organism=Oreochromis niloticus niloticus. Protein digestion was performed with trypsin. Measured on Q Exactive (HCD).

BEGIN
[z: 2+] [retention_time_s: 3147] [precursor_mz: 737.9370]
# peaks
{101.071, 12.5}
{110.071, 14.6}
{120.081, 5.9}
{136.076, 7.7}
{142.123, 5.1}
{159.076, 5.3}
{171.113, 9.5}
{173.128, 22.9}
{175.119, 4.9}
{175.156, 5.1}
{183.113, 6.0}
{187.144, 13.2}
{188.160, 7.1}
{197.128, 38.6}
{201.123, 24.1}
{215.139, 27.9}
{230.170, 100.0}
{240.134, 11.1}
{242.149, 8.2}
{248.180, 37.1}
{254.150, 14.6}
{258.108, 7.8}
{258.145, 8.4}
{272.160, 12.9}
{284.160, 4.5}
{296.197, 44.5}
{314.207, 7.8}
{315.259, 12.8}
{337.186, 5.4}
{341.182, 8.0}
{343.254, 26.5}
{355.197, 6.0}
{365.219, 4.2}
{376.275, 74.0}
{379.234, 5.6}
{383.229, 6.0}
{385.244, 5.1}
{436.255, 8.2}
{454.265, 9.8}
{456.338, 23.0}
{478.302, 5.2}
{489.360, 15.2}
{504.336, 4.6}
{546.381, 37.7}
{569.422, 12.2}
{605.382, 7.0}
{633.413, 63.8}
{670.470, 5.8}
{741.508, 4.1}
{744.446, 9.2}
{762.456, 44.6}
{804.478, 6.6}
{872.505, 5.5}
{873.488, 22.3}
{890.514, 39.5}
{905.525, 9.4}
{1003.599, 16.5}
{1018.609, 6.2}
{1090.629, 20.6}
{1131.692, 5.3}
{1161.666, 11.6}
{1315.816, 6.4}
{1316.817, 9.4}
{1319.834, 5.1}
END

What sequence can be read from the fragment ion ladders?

With a charge of 2+, the precursor at m/z 737.9370 amounts to 1473.859 Da as a neutral molecule.

y ladder as read from the C-terminus, with water plus a proton (19.018) as the base:
y1 376.275: +357.257 = K(+229.16)
y2 489.360: +113.085 = L/I
y3 546.381: +57.021 = G
y4 633.413: +87.032 = S
y5 762.456: +129.043 = E
y6 890.514: +128.058 = Q
y7 1003.599: +113.085 = L/I
y8 1090.629: +87.030 = S
y9 1161.666: +71.037 = A
Subtract the last y ion from the whole peptide (MH+): 313.20 = a gap of unknown composition

b ladder (N-terminus first), start = proton (1.007):
b2 215.139: +214.132 = a gap consistent with L/I + T
b3 314.207: +99.068 = V
b4 385.244: +71.037 = A

What the steps support is [gap 214.132]VASLQESGLK[TMT6plex]; they leave the rest open. Each L may be isoleucine.

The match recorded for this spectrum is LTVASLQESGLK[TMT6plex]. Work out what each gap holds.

- LT: calculated 214.132, observed 214.132
Whole peptide: calculated 1473.861 Da, measured 1473.859.

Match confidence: 99%
Fragment matches: Q immonium (101.071); internal-AS (159.076); internal-VA (171.113); internal-TV-CO (173.128); internal-TV-H2O (183.113); a2 (187.144); b2-H2O (197.128); internal-TV (201.123); b2 (215.139); whole tag (230.170); internal-VAS-H2O (240.134); internal-LQ (242.149); internal-TVA-H2O (254.150); internal-QE (258.108); internal-VAS (258.145); internal-TVA (272.160); b3-H2O (296.197); b3 (314.207); y1 (376.275); b4 (385.244); b5-H2O (454.265); y2 (489.360); y3 (546.381); y4 (633.413); y5-H2O (744.446); y5 (762.456); y6-H2O (872.505); y6-NH3 (873.488); y6 (890.514); y7 (1003.599); y8 (1090.629); y9 (1161.666)